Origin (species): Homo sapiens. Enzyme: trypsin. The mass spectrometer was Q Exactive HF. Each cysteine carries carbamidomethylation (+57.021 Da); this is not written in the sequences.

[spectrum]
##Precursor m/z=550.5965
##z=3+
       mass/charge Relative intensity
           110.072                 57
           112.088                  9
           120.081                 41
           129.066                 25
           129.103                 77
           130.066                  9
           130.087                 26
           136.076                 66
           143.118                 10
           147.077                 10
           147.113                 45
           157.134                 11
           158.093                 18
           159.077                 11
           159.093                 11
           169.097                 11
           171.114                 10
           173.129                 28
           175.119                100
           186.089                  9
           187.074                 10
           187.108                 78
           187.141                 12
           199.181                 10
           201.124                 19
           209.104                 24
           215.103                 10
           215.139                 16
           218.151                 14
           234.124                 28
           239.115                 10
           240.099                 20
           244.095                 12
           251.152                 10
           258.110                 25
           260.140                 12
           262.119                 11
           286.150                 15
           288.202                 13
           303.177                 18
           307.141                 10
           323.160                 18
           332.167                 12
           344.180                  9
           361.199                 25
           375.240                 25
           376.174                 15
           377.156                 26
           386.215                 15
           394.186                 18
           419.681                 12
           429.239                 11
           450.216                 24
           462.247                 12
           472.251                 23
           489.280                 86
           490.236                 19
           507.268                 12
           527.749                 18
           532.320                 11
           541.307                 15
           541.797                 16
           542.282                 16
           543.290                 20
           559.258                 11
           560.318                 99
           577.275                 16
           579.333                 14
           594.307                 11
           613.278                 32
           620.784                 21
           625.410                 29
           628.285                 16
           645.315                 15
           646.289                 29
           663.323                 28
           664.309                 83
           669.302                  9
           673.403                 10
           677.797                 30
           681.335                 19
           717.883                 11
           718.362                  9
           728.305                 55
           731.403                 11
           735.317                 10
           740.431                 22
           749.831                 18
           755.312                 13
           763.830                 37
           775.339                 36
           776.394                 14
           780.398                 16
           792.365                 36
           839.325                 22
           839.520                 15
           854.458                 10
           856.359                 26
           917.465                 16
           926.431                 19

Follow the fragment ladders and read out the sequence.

The precursor sits at m/z 550.5965 with charge 3+, so the neutral mass is 1648.768 Da.

y ladder, read from the C-terminal end, beginning with water plus a proton (19.018):
y1 175.119: +156.101 = R
y2 303.177: +128.058 = Q
y3 450.216: +147.039 = M(+15.99)
y4 613.278: +163.062 = Y
y5 728.305: +115.027 = D
y6 856.359: +128.054 = Q
Intact peptide (MH+) less the final y ion: 793.42 = an unresolved gap

b series, N-terminal residue first, counted from a proton (1.007):
b ion 394.186: +393.179 = an unresolved gap
b ion 507.268: +113.082 = L/I
b ion 594.307: +87.039 = S
b ion 681.335: +87.028 = S

Between the cleavages of b 681.335 and y 856.359, by the precursor mass: 113.09 = L/I

Putting the steps together: {393.179}LSSLQDYM[Oxidation]QR. This is not a full sequence. L is written for L/I.

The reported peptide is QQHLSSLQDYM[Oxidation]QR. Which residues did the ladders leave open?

The gap of 393.179 is QQH, calculated 393.176.
Whole peptide: calculated 1648.763 Da, measured 1648.768.

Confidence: 0.99
What each peak is:
| m/z | ion |
|---|---|
| 175.119 | y1 |
| 303.177 | y2 |
| 450.216 | y3 |
| 613.278 | y4 |
| 307.141 | y4^2 |
| 728.305 | y5 |
| 856.359 | y6 |
| 394.186 | b3 |
| 507.268 | b4 |
| 594.307 | b5 |
| 681.335 | b6 |
| 158.093 | y1-NH3 |
| 286.150 | y2-NH3 |
| 386.215 | y3-CH4SO |
| 792.365 | y6-CH4SO |
| 839.325 | y6-NH3 |
| 419.681 | y6-H2O^2 |
| 239.115 | b2-H2O |
| 240.099 | b2-NH3 |
| 376.174 | b3-H2O |
| 377.156 | b3-NH3 |
| 490.236 | b4-NH3 |
| 577.275 | b5-NH3 |
| 663.323 | b6-H2O |
| 664.309 | b6-NH3 |
| 332.167 | b6-H2O^2 |
| 776.394 | b7-H2O |
| 110.072 | immonium H |
| 112.088 | immonium R-NH3 |
| 136.076 | immonium Y |